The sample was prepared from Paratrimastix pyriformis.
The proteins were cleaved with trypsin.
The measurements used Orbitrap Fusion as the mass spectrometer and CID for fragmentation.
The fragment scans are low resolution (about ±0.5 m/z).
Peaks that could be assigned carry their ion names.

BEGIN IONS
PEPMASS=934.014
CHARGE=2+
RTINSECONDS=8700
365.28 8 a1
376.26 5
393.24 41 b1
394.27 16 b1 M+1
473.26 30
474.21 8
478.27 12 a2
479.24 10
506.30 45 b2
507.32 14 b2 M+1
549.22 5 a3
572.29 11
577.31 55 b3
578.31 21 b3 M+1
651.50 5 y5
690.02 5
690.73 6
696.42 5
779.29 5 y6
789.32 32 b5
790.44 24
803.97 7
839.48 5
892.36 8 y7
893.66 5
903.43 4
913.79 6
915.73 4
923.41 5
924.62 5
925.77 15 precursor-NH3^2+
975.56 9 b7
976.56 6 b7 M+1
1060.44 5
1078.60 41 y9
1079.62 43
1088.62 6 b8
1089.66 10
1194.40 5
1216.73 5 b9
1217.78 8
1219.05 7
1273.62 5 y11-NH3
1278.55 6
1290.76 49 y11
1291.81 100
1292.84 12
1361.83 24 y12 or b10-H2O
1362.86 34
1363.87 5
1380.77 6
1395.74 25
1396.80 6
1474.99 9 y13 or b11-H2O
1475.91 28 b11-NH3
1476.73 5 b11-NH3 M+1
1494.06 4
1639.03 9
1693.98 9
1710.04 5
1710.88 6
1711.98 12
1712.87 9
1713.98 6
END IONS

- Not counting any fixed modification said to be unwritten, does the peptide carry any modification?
  Yes. Reportable: a TMT 6/10/11-plex tag on the N-terminus.

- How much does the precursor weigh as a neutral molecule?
  By the relation M = (m/z − 1.00728) × 2, M is 1866.013 Da.

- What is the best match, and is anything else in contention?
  {"[+229.1629]-YLAPDSVLQYIAER": "99%"}

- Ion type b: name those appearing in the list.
  b1, b2, b3, b5, b7, b8 and b9.

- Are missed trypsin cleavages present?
  None.

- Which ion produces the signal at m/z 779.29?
  m/z 779.29, ion y6, the last 6 residues (QYIAER), charge 1+.

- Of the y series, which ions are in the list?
  y5, y6, y7, y9 and y11.